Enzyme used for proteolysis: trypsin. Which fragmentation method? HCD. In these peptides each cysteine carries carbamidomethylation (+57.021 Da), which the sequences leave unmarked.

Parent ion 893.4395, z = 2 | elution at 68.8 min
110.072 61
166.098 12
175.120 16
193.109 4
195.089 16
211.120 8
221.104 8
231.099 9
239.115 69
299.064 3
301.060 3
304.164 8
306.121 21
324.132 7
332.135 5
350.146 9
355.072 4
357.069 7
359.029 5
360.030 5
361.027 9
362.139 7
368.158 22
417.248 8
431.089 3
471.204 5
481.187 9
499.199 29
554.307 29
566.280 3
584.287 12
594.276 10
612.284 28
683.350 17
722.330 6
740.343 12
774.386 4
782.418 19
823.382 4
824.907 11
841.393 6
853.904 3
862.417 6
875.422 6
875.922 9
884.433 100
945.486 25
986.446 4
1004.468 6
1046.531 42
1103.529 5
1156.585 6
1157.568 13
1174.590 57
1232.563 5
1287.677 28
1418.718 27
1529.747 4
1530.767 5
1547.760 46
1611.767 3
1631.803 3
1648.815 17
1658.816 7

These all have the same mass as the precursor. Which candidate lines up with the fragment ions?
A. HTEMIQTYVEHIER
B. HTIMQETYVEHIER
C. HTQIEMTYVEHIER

Best fit: A

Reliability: confident, 99%
Peak identities:
  884.433 precursor-H2O++
  239.115 b2
  110.072 H immonium
  1174.590 y9
  1547.760 y12
  1046.531 y8
  499.199 b4
  554.307 y4
  612.284 b5
  1287.677 y10
  1418.718 y11
  945.486 y7
  368.158 b3
  782.418 y6
  1648.815 y13
  683.350 y5
  175.120 y1
  1157.568 y9-NH3
  740.343 b6
  584.287 a5
  824.907 y13++
  594.276 b5-H2O
  481.187 b4-H2O
  231.099 internal-TE
  350.146 b3-H2O
  211.120 a2
  417.248 y3
  304.164 y2
  221.104 b2-H2O
  362.139 internal-TEM
  841.393 b7
  1156.585 y9-H2O
  722.330 b6-H2O
  1232.563 b10
  471.204 a4
  1103.529 b9
  986.446 b8-H2O
  823.382 b7-H2O
  1529.747 y12-H2O
  774.386 y12++
  1611.767 b13